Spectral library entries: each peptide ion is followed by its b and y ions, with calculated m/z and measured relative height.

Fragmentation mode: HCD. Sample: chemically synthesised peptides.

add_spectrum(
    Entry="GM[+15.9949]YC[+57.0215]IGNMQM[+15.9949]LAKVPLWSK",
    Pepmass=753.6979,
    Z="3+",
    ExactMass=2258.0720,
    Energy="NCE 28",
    mz=[147.1128, 205.0641, 234.1448, 368.1275, 420.2242, 528.1581, 533.3082, 630.3610, 658.8734, 724.3936, 729.4294, 781.4151, 809.9258, 857.5244, 866.4678, 928.5615, 946.4832, 1028.0149],
    rel=[15, 68, 24, 25, 17, 12, 3, 71, 3, 11, 16, 13, 100, 3, 57, 14, 32, 43],
    annotation=["y1", "b2", "y2", "b3", "y3", "b4", "y4", "y5", "y11^2", "y12^2", "y6", "y13^2", "y14^2", "y7", "y15^2", "y8", "y16^2", "y17^2"]
)

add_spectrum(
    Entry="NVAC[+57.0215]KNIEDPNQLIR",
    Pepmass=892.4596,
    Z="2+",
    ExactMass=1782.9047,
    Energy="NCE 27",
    mz=[175.1190, 214.1186, 285.1557, 288.2030, 401.2871, 445.1864, 529.3456, 573.2814, 687.3243, 740.4413, 750.3854, 785.9039, 800.4083, 835.4382, 855.4683, 929.4509, 984.5109, 1044.4779, 1097.5950, 1211.6378, 1339.7328, 1499.7634, 1570.8007, 1609.8003],
    rel=[8, 11, 9, 3, 3, 11, 1, 7, 8, 100, 19, 37, 16, 4, 17, 10, 27, 49, 13, 31, 9, 4, 2, 2],
    annotation=["y1", "b2", "b3", "y2", "y3", "b4", "y4", "b5", "b6", "y6", "y12^2", "y13^2", "b7", "y14^2", "y7", "b8", "y8", "b9", "y9", "y10", "y11", "y12", "y13", "b14"]
)

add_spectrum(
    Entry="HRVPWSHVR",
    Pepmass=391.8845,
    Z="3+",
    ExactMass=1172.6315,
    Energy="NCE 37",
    mz=[175.1190, 206.1268, 274.1874, 294.1673, 393.2357, 411.2463, 498.2783, 684.3576],
    rel=[100, 6, 10, 10, 12, 7, 18, 6],
    annotation=["y1", "y3^2", "y2", "b2", "b3", "y3", "y4", "y5"]
)

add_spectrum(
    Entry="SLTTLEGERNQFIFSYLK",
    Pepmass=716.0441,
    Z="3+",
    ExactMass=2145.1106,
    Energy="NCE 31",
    mz=[147.1128, 201.1234, 260.1969, 302.1711, 423.2602, 510.2922, 657.3607, 658.3615, 688.8439, 751.3936, 770.4447, 815.9149, 831.4094, 872.4568, 922.9807, 973.5045, 1000.5098],
    rel=[43, 81, 30, 14, 8, 20, 24, 20, 8, 59, 10, 69, 6, 59, 66, 100, 9],
    annotation=["y1", "b2", "y2", "b3", "y3", "y4", "y5", "y10^2", "b12^2", "y12^2", "y6", "y13^2", "b8", "y14^2", "y15^2", "y16^2", "b17^2"]
)

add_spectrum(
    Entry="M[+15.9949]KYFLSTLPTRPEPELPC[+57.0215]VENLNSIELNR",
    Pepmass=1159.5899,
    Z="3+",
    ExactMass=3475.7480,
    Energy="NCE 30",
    mz=[175.1190, 276.1376, 439.2010, 586.2694, 699.3535, 845.4476, 1000.5172, 1013.4991, 1072.5746, 1201.6172, 1239.1263, 1295.6683, 1300.6855, 1346.1921, 1389.7081, 1446.2502, 1519.7844, 1557.7689, 1601.3160],
    rel=[48, 45, 40, 18, 18, 27, 18, 14, 32, 26, 69, 22, 16, 37, 100, 55, 60, 40, 54],
    annotation=["y1", "b2", "b3", "b4", "b5", "y7", "b8", "y17^2", "y9", "y10", "y21^2", "y22^2", "y11", "y23^2", "y24^2", "y25^2", "y26^2", "y13", "y27^2"]
)

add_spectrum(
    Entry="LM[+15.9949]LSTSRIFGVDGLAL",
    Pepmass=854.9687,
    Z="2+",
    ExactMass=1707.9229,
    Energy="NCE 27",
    mz=[132.1019, 203.1390, 261.1267, 316.2231, 373.2445, 374.2108, 461.2428, 488.2715, 561.8024, 562.2905, 587.3399, 611.3367, 644.3614, 668.8501, 697.3608, 724.9090, 753.9029, 789.4214, 791.4298, 798.4267, 805.4236, 918.5077, 1060.6150, 1065.5762, 1122.5975, 1147.6470, 1221.6660, 1248.6947, 1335.7267, 1393.7144, 1448.8108, 1506.7985],
    rel=[12, 37, 78, 5, 4, 33, 8, 39, 9, 5, 14, 25, 24, 6, 73, 4, 37, 29, 17, 10, 16, 37, 5, 64, 19, 11, 100, 16, 26, 30, 43, 12],
    annotation=["y1", "y2", "b2", "y3", "y4", "b3", "b4", "y5", "b10^2", "b5", "y6", "b11^2", "y7", "b12^2", "b13^2", "y14^2", "b14^2", "b15^2", "y8", "y15^2", "b7", "b8", "y10", "b9", "b10", "y11", "b11", "y12", "y13", "b13", "y14", "b14"]
)

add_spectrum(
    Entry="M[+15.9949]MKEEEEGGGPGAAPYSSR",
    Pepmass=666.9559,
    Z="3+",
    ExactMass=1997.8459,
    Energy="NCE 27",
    mz=[175.1190, 279.0832, 305.1532, 340.6718, 349.1830, 453.2274, 481.7382, 512.2463, 536.2207, 547.7101, 596.2365, 609.2991, 624.7472, 660.2657, 665.2633, 680.3362, 695.7843, 751.3734, 794.3059, 808.3948, 860.8923, 905.4476, 923.3485, 962.4690, 1019.4905, 1037.3915, 1094.4128, 1319.5242],
    rel=[2, 5, 20, 4, 4, 50, 4, 6, 2, 5, 2, 100, 6, 6, 3, 48, 4, 15, 2, 25, 5, 19, 4, 3, 2, 3, 16, 2],
    annotation=["y1", "b2", "y5^2", "y6^2", "y3", "y9^2", "y10^2", "y4", "b4", "b10^2", "b11^2", "y5", "b12^2", "b13^2", "b5", "y6", "b14^2", "y7", "b6", "y8", "y17^2", "y9", "b7", "y10", "y11", "b9", "b10", "b13"]
)

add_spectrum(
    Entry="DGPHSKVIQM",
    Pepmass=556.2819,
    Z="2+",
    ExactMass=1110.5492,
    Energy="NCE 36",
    mz=[150.0583, 173.0557, 270.1085, 278.1169, 311.6508, 353.2018, 361.1850, 391.2010, 407.1674, 417.7271, 421.7313, 470.2577, 481.7563, 494.1994, 498.7684, 618.3643, 622.2944, 705.3964, 721.3628, 834.4468, 842.4553, 962.5054],
    rel=[100, 6, 8, 72, 5, 5, 19, 12, 42, 33, 21, 21, 23, 33, 41, 3, 41, 19, 62, 43, 9, 5],
    annotation=["y1", "b2", "b3", "y2", "b6^2", "y6^2", "b7^2", "y3", "b4", "b8^2", "y7^2", "y8^2", "b9^2", "b5", "y9^2", "y5", "b6", "y6", "b7", "b8", "y7", "b9"]
)